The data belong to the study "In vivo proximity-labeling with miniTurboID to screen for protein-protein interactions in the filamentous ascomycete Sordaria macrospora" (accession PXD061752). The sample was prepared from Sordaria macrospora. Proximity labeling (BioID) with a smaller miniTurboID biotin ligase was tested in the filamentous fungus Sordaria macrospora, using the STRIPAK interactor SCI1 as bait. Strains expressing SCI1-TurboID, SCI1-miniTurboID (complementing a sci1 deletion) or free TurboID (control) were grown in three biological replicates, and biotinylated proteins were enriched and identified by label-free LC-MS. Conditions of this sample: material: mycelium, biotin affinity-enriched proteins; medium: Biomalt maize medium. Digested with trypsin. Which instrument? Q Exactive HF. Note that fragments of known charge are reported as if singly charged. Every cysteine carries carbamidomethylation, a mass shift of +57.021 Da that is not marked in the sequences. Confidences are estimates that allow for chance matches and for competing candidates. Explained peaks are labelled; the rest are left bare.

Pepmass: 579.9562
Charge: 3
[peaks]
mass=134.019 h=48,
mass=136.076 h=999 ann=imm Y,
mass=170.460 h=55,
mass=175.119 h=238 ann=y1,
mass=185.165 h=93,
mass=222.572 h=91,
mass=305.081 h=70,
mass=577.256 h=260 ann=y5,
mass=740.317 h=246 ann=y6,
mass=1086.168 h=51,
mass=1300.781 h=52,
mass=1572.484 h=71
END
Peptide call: LTELEEGLLYGDTER, toss-up, 60%
Neutral mass: 1736.847 Da